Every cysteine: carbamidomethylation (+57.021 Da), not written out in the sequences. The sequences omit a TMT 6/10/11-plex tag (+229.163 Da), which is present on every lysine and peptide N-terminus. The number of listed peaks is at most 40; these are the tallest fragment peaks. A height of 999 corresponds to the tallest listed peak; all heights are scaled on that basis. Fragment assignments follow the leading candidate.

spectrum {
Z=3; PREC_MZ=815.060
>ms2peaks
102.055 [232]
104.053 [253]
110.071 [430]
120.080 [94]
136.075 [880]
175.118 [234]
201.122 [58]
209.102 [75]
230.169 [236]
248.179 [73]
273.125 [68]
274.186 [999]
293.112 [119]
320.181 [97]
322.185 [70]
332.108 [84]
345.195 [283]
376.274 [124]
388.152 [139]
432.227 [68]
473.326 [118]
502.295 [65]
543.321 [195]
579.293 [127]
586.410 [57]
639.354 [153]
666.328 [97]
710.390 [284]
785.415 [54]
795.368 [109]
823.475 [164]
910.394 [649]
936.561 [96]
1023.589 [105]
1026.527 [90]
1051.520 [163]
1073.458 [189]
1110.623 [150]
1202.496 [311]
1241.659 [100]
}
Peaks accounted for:
| m/z | ion |
|---|---|
| 175.118 | y1 |
| 274.186 | y2 |
| 502.295 | y4 |
| 639.354 | y5 |
| 320.181 | y5(2+) |
| 710.390 | y6 |
| 823.475 | y7 |
| 936.561 | y8 |
| 1023.589 | y9 |
| 1110.623 | y10 |
| 1241.659 | y11 |
| 345.195 | b1 |
| 432.227 | b2 |
| 579.293 | b3 |
| 666.328 | b4 |
| 795.368 | b5 |
| 910.394 | b6 |
| 1073.458 | b7 |
| 1202.496 | b8 |
| 201.122 | SL internal |
| 209.102 | AH internal |
| 293.112 | YE internal |
| 322.185 | LAH internal |
| 332.108 | SED internal |
| 102.055 | imm E |
| 104.053 | imm M |
| 110.071 | imm H |
| 120.080 | imm F |
| 136.075 | imm Y |
| 230.169 | intact tag |
Top candidate: N(+0.98)SFSEDYEMSSLLAHIDVR
Confidence: almost certain
Modifications: deamidation on N1 | Formula: C103[13C]4H164N25[15N]O37S | Share of listed intensity explained: 86% | Source protein: Phosphoinositide phospholipase C (NEMVEDRAFT_v1g124290, A7SMY6) | Organism: Nematostella vectensis | Residues the ladder does not order: I16-D17

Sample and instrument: Sample source (organism): Nematostella vectensis. Experimental condition: material: decellularized mesoglea (extracellular matrix). Enzyme used for proteolysis: trypsin. Data acquired on Q Exactive.